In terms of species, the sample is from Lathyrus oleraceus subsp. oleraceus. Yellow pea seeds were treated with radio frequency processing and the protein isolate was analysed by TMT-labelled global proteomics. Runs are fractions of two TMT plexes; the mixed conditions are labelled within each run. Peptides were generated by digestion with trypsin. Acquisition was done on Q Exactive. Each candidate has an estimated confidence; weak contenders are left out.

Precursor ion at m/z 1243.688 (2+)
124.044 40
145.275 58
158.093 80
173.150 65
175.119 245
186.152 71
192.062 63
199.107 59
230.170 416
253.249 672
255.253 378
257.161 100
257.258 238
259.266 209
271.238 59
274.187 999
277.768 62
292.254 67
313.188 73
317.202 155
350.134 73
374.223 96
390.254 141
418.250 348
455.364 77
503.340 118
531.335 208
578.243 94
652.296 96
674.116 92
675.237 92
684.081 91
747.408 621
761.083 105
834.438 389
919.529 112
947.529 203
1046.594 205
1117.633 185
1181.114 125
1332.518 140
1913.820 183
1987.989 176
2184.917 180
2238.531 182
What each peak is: 274.187: y2+, 747.408: b5+, 230.170: tag ion, 834.438: b6+, 418.250: b2+, 175.119: y1+, 531.335: b3+, 1046.594: b8+, 947.529: b7+, 1117.633: b9+, 317.202: b1+, 390.254: a2+, 503.340: a3+, 919.529: a7+, 257.161: y2-NH3+, 158.093: y1-NH3+, 313.188: internal IAQ
Top candidate: [+229.1629]-STLTDSLVAAAGIIAQEVAGDVR
Estimated probability: 0.90
Formula: C104[13C]4H185N28[15N]O37 | Calculated mass: 2485.3591 Da | Explained intensity: 54% | Cleavages seen: 10 of 22 | Residues whose order the peaks leave open: T4-D5, A10-D21